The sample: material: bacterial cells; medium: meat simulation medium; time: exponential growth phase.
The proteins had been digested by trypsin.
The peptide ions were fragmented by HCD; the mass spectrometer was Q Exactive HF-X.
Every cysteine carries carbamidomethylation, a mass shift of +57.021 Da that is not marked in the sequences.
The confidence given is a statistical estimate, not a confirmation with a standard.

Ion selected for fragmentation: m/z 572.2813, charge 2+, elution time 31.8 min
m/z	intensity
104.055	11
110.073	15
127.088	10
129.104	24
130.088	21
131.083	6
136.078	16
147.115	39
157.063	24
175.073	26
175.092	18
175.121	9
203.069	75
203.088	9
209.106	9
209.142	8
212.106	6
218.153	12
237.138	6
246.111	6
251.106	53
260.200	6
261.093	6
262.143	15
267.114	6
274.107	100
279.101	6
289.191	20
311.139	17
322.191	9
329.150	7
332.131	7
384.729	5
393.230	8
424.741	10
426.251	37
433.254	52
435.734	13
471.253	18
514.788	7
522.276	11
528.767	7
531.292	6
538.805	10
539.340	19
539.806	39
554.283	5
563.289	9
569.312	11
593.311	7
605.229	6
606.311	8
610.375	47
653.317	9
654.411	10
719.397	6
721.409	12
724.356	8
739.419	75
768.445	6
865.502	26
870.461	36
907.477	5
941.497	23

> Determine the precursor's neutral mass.
With 1.00728 as the proton mass, (m/z − 1.00728) × 2 = 1142.548 Da.

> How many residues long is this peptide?
11 residues.

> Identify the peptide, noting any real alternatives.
{"SDAMEAIHAAK": "90%"}

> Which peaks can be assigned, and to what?
147.115: y1
218.153: y2
289.191: y3
426.251: y4
539.340: y5
610.375: y6
739.419: y7
870.461: y8
435.734: y8^2
941.497: y9
471.253: y9^2
528.767: y10^2
203.069: b2
274.107: b3
605.229: b6
129.104: y1-18
130.088: y1-17
721.409: y7-18
175.073: a2
246.111: a3
175.092: int. AM-28
203.088: int. AM
209.106: int. HA
261.093: int. ME
322.191: int. AIH
332.131: int. AME
393.230: int. AIHA
104.055: immonium M
110.073: immonium H

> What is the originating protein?
PTS lactose/cellobiose transporter subunit IIA (CKN69_01830, A0A4R9CKQ2, Carnobacterium divergens), residues 22 to 32.

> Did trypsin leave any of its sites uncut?
There are none.

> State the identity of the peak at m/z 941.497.
Ion y9 is the peak at m/z 941.497: the last 9 residues (AMEAIHAAK), charge 1+.